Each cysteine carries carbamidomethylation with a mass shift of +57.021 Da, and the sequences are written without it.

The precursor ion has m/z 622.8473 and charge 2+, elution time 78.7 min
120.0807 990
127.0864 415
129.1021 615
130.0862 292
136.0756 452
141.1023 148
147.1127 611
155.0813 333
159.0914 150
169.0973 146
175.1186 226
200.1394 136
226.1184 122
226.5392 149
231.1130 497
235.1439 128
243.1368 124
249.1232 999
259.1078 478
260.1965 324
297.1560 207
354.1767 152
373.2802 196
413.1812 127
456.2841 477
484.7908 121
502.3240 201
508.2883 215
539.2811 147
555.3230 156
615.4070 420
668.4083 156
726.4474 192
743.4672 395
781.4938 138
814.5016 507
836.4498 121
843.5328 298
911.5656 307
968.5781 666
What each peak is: imm F at 120.0807; GP-28 internal at 127.0864; y1-18 at 129.1021; y1-17 at 130.0862; PA-28 internal at 141.1023; y1 at 147.1127; GP internal at 155.0813; PA internal at 169.0973; GPA internal at 226.1184; a2 at 249.1232; b2-18 at 259.1078; y2 at 260.1965; PAQ internal at 297.1560; GPAQ internal at 354.1767; y3 at 373.2802; b4-18 at 413.1812; y8^2 at 456.2841; y9^2 at 484.7908; y4 at 502.3240; PAQLE internal at 539.2811; y5 at 615.4070; y6 at 743.4672; y7 at 814.5016; y9 at 968.5781
Best hit: EFGPAQLEILK
Estimated confidence: confident
Competing matches: none in contention
Modified residues: none
Formula: C58H93N13O17
Theoretical neutral mass: 1243.6812 Da
Error: -1.0 ppm
Intensity explained: 73%
Bonds covered: 9 of 10
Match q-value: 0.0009
Species: Fervidobacterium pennivorans
Measured neutral mass: 1243.680 Da
Order not fixed by the main ion series: E1-F2

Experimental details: The sample was prepared from Fervidobacterium pennivorans DSM 9078. The sample: strain: DSM 9078; genome: CP003260. Digestion enzyme: trypsin. Source instrument: Orbitrap Exploris 480.